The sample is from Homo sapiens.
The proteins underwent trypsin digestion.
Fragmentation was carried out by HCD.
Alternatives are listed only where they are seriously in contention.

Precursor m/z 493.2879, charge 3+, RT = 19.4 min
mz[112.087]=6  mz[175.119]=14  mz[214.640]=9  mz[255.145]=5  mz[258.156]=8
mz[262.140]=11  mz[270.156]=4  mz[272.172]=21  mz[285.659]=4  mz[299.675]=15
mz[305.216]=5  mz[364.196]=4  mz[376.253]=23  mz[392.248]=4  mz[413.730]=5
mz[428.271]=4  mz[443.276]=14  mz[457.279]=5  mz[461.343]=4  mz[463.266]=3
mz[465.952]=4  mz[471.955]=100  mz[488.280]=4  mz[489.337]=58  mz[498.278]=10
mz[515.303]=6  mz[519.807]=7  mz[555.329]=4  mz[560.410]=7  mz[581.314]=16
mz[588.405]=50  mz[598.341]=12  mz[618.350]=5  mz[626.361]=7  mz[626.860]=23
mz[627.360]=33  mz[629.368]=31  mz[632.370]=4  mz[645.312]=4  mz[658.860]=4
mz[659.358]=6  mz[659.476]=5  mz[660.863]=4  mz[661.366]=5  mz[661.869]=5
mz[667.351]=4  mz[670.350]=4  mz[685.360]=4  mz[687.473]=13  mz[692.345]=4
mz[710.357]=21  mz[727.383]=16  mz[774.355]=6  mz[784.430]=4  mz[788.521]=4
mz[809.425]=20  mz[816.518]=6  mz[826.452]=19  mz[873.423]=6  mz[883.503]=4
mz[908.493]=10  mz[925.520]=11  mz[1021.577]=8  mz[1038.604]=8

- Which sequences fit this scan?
  [TMTpro]-ALVVEM[Oxidation]SRPR
Confidence: confident, 99%
Runners-up: none in contention

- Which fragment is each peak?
  - parent-CH4SO³⁺, 471.96
- b2, 489.34
- b3, 588.41
- b1, 376.25
- y2, 272.17
- y7-CH4SO, 826.45
- y6-CH4SO, 727.38
- y1, 175.12
- b4, 687.47
- y5-CH4SO, 598.34
- y8-CH4SO, 925.52
- y4-NH3, 498.28
- y3²⁺, 214.64
- y9-CH4SO, 1038.60
- y4²⁺, 258.16
- a3, 560.41
- y6-NH3, 774.36
- y4, 515.30
- imm R-NH3, 112.09
- y7-NH3, 873.42
- b5, 816.52
- y2-NH3, 255.15
- a4, 659.48
- cleaved tag, 305.22
- y5-NH3, 645.31
- a5, 788.52
- y3, 428.27
- a2, 461.34

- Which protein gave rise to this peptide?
  RNA-binding protein 14 (RBM14, Q96PK6), residues 65 to 74.

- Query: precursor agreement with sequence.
  The calculated m/z is 493.2875, so the error is +0.8 ppm.

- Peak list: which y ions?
  y1, y2, y3 and y4.